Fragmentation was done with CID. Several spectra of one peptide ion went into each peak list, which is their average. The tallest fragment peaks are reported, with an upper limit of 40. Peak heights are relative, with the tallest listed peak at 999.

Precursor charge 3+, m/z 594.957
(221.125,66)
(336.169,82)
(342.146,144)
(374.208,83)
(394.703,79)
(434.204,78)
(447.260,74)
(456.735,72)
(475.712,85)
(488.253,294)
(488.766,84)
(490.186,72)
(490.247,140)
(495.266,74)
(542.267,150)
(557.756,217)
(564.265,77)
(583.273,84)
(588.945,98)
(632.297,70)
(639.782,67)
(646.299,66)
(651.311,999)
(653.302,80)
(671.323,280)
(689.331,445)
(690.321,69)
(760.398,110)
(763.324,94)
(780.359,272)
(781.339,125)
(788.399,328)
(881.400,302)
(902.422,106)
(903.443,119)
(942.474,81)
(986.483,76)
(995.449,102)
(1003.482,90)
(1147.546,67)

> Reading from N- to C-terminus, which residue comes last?
Arginine, R.

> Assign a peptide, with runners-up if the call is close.
1) GFHVTFVNTEYNQAR - confident

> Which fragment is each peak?
374.208: y3, 488.253: y4, 651.311: y5, 780.359: y6, 881.400: y7, 995.449: y8, 342.146: b3, 542.267: b5, 689.331: b6, 788.399: b7, 394.703: b7^2, 902.422: b8, 1003.482: b9, 763.324: y6-NH3, 671.323: b6-H2O, 336.169: b6-H2O^2, 986.483: b9-NH3, 557.756: b10-H2O^2, 639.782: b11-NH3^2, 760.398: a7, 588.945: p-H2O^3, 447.260: internal VTFV

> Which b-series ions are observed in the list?
b3, b5, b6, b7, b8 and b9.

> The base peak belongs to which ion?
The identity of the m/z 651.311 peak is y5: the last 5 residues (YNQAR), charge 1+.

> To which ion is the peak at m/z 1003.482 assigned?
mz=1003.482; ion=b9; description=the first 9 residues (GFHVTFVNT), charge 1+

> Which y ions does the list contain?
y3, y4, y5, y6, y7 and y8.